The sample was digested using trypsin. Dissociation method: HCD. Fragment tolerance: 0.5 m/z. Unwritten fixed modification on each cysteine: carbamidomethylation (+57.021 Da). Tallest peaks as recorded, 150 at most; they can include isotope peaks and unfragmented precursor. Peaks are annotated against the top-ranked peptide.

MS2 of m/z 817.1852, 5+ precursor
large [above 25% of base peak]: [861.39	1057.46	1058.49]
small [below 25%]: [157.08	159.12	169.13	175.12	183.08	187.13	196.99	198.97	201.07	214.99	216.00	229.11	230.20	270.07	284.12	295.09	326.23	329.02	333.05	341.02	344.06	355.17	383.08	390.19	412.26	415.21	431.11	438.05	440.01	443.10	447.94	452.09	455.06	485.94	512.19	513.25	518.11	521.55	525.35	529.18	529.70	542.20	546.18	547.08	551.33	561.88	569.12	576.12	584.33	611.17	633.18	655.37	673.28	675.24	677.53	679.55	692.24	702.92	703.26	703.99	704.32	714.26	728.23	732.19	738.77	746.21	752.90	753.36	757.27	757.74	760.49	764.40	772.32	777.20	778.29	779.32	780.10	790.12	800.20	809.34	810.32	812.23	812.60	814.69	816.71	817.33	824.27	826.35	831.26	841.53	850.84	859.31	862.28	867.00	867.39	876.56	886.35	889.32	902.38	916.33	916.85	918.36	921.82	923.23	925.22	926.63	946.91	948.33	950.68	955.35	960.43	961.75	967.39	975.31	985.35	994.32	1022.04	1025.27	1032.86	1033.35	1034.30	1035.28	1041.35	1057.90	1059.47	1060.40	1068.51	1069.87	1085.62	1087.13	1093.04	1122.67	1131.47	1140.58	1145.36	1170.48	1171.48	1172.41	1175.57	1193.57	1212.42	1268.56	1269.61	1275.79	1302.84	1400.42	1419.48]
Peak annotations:
- 159.12: imm(W)
- 175.12: y1
- 229.11: a3
- 295.09: y2-NH3
- 383.08: y3
- 443.10: b4
- 512.19: a5 or b10-H2O++
- 529.18: y4-NH3 or y8++
- 546.18: y4
- 547.08: y4 iso1
- 675.24: y5
- 703.26: b13++
- 728.23: b7
- 753.36: b14++
- 757.27: y13++
- 809.34: b15++
- 841.53: b8
- 861.39: y6
- 862.28: y6 iso1
- 867.00: b16++
- 946.91: b17++
- 960.43: y7
- 1032.86: b19++
- 1057.46: y8
- 1068.51: b20++
- 1140.58: b11
- 1170.48: y9
- 1175.57: y21++
- 1268.56: b12 or y10-NH3
Proposed sequence: KGAWPSTLLSVQHVIDCGDAGSCEGGNDLPVWEYAHR
Posterior probability: 0.98
PTMs: only the fixed ones | Chemical formula: C177H265N51O57S2 | Monoisotopic mass: 4080.8847 Da | Share of listed intensity explained: 33% | Measured neutral mass: 4080.890 Da | Residues the ladder does not order: K1-W4, P5-T7, L9-V11, Q12-H13, G18-D19, G21-E24, G25-D28, A35-H36